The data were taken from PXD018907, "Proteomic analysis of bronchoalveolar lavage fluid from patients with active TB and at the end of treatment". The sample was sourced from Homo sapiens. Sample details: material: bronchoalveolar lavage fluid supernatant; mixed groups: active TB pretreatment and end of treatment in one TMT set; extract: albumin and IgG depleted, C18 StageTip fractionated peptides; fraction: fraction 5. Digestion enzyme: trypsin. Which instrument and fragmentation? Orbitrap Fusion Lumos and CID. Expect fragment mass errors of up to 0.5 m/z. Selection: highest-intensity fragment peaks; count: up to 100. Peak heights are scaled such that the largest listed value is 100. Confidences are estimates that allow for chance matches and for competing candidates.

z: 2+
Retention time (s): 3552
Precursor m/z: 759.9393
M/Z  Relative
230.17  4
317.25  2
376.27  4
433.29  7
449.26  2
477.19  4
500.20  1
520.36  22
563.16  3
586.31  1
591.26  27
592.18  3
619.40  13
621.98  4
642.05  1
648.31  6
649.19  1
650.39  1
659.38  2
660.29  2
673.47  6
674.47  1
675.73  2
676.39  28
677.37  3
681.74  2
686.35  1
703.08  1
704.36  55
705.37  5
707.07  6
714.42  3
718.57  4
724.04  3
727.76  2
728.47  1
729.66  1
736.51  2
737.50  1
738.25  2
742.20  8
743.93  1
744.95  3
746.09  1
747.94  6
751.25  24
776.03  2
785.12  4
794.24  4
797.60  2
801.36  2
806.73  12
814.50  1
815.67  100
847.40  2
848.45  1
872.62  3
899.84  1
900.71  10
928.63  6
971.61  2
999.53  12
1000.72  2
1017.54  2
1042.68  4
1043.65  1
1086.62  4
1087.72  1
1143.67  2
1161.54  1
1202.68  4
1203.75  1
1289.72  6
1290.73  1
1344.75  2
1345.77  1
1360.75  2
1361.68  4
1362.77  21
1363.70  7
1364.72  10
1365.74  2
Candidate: (tmt)-SC(cam)NIPVVSGK(tmt)
Confidence in the match: 99%
Next best: nothing close
Modified residues: a TMT 6/10/11-plex tag on the N-terminus, carbamidomethylation on C2 and a TMT 6/10/11-plex tag on K10
Formula: C60[13C]8H117N15[15N]2O19S
Monoisotopic mass: 1517.8641 Da
Intensity explained: 64%
Organism: Homo sapiens
Measured neutral mass: 1517.864 Da
Order not fixed by the main ion series: none
Identified fragments: y1+ = 376.27; y2+ = 433.29; y3+ = 520.36; y4+ = 619.40; y5+ = 718.57; y6+ = 815.67; y7+ = 928.63; y8+ = 1042.68; y9+ = 1202.68; b2+ = 477.19; b3+ = 591.26; b4+ = 704.36; b7+ = 999.53; b8+ = 1086.62; b9+ = 1143.67; y6-H2O+ = 797.60; a4+ = 676.39; p-H2O++ = 751.25; b3+ isotope = 592.18; b4+ isotope = 705.37; b7+ isotope = 1000.72; y8+ isotope = 1043.65; b8+ isotope = 1087.72; y9+ isotope = 1203.75